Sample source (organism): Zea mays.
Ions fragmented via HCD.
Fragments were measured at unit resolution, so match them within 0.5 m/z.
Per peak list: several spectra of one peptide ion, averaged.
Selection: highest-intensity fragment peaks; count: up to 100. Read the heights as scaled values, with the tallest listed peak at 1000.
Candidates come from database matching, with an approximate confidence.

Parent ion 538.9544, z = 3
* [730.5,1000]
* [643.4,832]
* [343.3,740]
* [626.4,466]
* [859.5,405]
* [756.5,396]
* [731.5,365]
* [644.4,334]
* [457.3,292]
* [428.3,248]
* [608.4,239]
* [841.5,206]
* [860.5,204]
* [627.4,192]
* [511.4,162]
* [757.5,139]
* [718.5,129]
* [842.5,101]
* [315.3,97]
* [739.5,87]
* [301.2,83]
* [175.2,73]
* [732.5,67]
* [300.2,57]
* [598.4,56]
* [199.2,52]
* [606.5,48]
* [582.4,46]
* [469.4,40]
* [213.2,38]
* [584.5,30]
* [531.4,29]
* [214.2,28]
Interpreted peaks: 343.3 = y3 +PVK, 457.3 = y4 +N, 730.5 = y6 +SW, 859.5 = y7 +E, 315.3 = b3 +KGE, 428.3 = b4 +L, 756.5 = b7 +TNL, 841.5 = y7-H2O, 511.4 = b5-H2O, 739.5 = b7-NH3, 626.4 = b6-NH3 or y5-NH3, 643.4 = y5 or b6, 731.5 = y6 M+1, 757.5 = b7 M+1, 842.5 = y7-H2O M+1, 860.5 = y7 M+1
Peptide: KGELTNLESWNPVK [very strong, 99%]
Mods: none | Explained intensity: 79% | Bond coverage: 6 of 13 | Stretches of unproven order: K1-E3, T5-L7, S9-W10, P12-K14